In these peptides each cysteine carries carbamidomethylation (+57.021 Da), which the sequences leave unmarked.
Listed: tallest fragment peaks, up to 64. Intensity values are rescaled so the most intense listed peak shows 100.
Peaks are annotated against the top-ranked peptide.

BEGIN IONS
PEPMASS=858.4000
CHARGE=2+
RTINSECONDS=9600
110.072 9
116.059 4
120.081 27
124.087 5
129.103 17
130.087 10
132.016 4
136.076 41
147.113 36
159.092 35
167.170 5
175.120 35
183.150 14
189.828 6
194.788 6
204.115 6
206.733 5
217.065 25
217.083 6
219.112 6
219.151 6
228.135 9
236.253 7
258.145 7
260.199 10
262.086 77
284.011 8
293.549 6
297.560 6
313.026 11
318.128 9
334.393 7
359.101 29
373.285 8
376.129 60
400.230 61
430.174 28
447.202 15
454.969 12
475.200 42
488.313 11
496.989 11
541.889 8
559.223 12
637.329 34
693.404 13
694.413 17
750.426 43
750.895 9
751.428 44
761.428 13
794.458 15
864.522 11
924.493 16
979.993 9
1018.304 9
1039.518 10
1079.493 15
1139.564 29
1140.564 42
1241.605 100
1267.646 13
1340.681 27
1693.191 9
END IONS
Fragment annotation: 147.113 = y_1 +K, 260.199 = y_2 +I, 373.285 = y_3 +I, 488.313 = y_4 +D, 761.428 = y_6 +CL, 924.493 = y_7 +Y, 1039.518 = y_8 +D, 1140.564 = y_9 +T, 1241.605 = y_10 +T, 1340.681 = y_11 +V, 262.086 = b_2 +M(+15.99)N, 376.129 = b_3 +N, 475.200 = b_4 +V, 129.103 = y_1-H2O, 130.087 = y_1-NH3, 359.101 = b_3-NH3, 559.223 = b_5-NH3, 447.202 = a_4, 217.083 = TD internal, 136.076 = immonium Y
Best candidate: M(+15.99)NNVTTDYCLDIIK
Estimated confidence: very likely, 90%
PTMs: oxidation on M1; Elemental formula: C72H118N18O26S2; Theoretical neutral mass: 1714.7906 Da; Mass error: -3.0 ppm; Explained intensity: 47%; Protein's organism: Homo sapiens; Order not shown by the fragments: M1-N2, C9-L10

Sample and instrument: The sample material stems from Homo sapiens. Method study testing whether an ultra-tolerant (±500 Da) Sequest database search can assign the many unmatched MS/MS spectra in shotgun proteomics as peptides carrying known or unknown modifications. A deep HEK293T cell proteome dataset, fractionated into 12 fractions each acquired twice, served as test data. Conditions of this sample: strain: HEK293T; material: cells; method: Q Exactive, data-dependent MS/MS. Protease for the digest: trypsin. The method of fragmentation was HCD.